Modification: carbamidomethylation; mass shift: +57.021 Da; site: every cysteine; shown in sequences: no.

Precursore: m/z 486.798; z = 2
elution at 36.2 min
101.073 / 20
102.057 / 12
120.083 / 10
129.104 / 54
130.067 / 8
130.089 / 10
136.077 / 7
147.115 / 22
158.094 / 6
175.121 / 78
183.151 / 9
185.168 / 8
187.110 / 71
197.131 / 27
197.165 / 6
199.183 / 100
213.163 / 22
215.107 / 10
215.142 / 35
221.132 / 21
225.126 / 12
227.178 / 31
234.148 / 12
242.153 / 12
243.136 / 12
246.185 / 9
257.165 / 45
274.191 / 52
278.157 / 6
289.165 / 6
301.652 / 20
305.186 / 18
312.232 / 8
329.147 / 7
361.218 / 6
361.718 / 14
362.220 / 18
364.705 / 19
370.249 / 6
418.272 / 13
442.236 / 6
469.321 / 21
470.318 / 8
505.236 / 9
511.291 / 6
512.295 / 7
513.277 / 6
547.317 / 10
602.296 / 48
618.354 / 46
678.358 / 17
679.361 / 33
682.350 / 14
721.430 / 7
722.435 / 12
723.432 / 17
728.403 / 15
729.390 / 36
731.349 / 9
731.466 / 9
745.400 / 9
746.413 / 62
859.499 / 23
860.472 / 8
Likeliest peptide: ILQAEIASK (very strong)
Modified residues: none; Formula: C43H77N11O14; Calculated mass: 971.5651 Da; Backbone bonds with an ion: 8 of 8; Protein: Pyridoxal phosphate homeostasis protein (RAK27_15930, A0AAW9K5Z9); Protein's organism: Carnobacterium maltaromaticum; Precursor neutral mass: 971.581 Da
Identified fragments:
y1 147.115
y2 234.148
y3 305.186
y4 418.272
y5 547.317
y6 618.354
y7 746.413
y8 859.499
b2 227.178
y1-18 129.104
y1-17 130.089
y7-18 728.403
y7-17 729.390
y7-18(2+) 364.705
b7-18 721.430
a2 199.183
internal QAE 329.147
internal LQAE 442.236
Q immonium 101.073
E immonium 102.057

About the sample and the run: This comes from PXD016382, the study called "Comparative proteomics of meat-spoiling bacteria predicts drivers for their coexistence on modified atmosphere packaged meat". Sample details: material: bacterial cells; medium: meat simulation medium; time: exponential growth phase. Digestion of the proteins employed trypsin. Instrument used: Q Exactive HF-X. Fragmentation used: HCD.